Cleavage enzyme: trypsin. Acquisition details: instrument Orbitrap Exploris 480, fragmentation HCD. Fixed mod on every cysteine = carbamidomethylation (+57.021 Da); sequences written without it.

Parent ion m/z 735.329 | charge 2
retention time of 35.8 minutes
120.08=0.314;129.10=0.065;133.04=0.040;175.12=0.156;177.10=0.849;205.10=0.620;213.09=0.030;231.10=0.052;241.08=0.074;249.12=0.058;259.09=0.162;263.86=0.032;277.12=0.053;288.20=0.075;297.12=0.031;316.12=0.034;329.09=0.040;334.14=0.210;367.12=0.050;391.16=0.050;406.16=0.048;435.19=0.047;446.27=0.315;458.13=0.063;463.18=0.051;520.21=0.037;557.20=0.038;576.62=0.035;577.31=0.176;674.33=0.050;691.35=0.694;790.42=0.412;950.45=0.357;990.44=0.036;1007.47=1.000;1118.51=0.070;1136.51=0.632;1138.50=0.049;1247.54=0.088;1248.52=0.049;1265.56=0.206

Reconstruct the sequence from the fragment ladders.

The neutral mass is 1468.643 Da for the 2+ precursor at m/z 735.329.

y ladder, read from the C-terminal end, beginning with water plus a proton (19.018):
y1 175.12: +156.10 = R
y2 288.20: +113.08 = L/I
y4 446.27: +158.07 = a gap, perhaps A + S, or G + T
y5 577.31: +131.04 = M
y6 691.35: +114.04 = N
y7 790.42: +99.07 = V
y8 950.45: +160.03 = C(+57.02)
y9 1007.47: +57.02 = G
y10 1136.51: +129.04 = E
y11 1265.56: +129.05 = E
Spacing between the final y ion and MH+: 204.09 = a gap, perhaps F + G

The b series goes from the N-terminus, and its starting value is a proton (1.007):
b2 205.10: +204.09 = a gap, perhaps F + G
b3 334.14: +129.04 = E
b4 463.18: +129.04 = E
b5 520.21: +57.03 = G

What the steps support is <gap 204.09>EEGCVNM<gap 158.07>LR; they leave the rest open. L = Leu or Ile.

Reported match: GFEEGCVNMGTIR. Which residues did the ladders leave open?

204.09: GF, 204.090 by calculation
158.07: GT, 158.069 by calculation
Its calculated mass is 1468.644 Da, and the precursor gives 1468.643.

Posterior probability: 99%
Fragment annotation: y1 175.12 | y2 288.20 | y4 446.27 | y5 577.31 | y6 691.35 | y7 790.42 | y8 950.45 | y9 1007.47 | y10 1136.51 | y11 1265.56 | b2 205.10 | b3 334.14 | b4 463.18 | b5 520.21 | y6-NH3 674.33 | y9-NH3 990.44 | y10-H2O 1118.51 | y11-H2O 1247.54 | y11-NH3 1248.52 | a2 177.10 | a4 435.19 | int EE-CO 231.10 | int EE-H2O 241.08 | int FE-CO 249.12 | int EE 259.09 | int FE 277.12 | int FEE 406.16 | immonium F 120.08 | immonium C(cam) 133.04